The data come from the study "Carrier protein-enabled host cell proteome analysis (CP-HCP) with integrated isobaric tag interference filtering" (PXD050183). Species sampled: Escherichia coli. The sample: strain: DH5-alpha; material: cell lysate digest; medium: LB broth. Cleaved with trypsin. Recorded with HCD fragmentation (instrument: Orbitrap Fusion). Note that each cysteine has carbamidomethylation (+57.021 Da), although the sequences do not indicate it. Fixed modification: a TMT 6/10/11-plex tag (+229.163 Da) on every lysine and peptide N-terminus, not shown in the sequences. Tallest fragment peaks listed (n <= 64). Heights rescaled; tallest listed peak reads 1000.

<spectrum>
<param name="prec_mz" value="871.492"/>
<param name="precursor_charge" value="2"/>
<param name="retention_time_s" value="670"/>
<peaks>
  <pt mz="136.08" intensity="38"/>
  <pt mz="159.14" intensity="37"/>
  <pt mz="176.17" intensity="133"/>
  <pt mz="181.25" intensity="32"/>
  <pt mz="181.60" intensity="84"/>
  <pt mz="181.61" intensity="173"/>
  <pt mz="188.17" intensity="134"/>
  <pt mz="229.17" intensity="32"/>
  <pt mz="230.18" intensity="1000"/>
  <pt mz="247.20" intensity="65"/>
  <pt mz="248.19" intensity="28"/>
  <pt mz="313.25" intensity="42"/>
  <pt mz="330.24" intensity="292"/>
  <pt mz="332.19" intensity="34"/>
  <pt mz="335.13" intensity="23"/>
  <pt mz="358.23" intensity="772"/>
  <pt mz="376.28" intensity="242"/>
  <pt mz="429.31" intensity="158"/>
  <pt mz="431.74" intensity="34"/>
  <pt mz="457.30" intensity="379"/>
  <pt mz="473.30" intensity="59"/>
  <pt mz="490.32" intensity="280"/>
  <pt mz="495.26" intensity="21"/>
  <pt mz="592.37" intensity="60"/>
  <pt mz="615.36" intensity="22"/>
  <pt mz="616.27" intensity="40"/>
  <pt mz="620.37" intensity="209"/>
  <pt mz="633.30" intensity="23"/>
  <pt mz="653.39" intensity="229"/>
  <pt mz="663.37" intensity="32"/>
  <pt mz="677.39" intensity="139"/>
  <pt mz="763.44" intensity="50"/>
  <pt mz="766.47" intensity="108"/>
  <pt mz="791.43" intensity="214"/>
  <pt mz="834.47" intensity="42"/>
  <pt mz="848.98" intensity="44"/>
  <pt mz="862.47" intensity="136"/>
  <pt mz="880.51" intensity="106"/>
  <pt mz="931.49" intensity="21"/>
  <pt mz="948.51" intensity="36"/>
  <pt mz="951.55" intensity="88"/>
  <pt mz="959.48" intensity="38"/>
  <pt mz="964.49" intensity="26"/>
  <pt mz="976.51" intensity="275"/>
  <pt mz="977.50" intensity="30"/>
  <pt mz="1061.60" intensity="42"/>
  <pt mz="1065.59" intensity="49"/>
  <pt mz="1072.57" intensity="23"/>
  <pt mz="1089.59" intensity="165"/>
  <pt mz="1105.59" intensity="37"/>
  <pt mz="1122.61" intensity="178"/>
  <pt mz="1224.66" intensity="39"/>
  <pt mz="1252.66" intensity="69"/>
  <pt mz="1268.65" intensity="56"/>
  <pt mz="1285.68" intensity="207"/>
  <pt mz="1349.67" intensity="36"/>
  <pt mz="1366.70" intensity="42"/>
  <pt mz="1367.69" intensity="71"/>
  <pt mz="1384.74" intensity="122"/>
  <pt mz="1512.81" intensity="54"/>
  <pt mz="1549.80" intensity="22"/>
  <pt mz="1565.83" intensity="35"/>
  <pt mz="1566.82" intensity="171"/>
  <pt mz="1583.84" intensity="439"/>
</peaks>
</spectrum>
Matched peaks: {"376.28": "y1 +K", "490.32": "y2 +N", "653.39": "y3 +Y", "766.47": "y4 +L", "880.51": "y5 +N", "951.55": "y6 +A", "1065.59": "y7 +N", "1122.61": "y8 +G", "1285.68": "y9 +Y", "1384.74": "y10 +V", "358.23": "b1 +Q", "457.30": "b2 +V", "620.37": "b3 +Y", "677.39": "b4 +G", "791.43": "b5 +N", "862.47": "b6 +A", "976.51": "b7 +N", "1089.59": "b8 +L", "1252.66": "b9 +Y", "1366.70": "b10 +N", "473.30": "y2-NH3", "1105.59": "y8-NH3", "1268.65": "y9-NH3", "959.48": "b7-NH3", "1072.57": "b8-NH3", "1349.67": "b10-NH3", "330.24": "a1", "429.31": "a2", "592.37": "a3", "763.44": "a5", "834.47": "a6", "948.51": "a7", "1061.60": "a8", "1224.66": "a9", "136.08": "Imm-Y"}
Possible sequences:
  QVYGNANLYNK (confidence 99%)
Formula: C73[13C]8H126N18[15N]2O22; Theoretical neutral mass: 1740.9565 Da; Explained intensity: 63%; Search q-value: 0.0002; Protein match: Potassium binding protein Kbp (kbp, P0ADE6); Taxon: Escherichia coli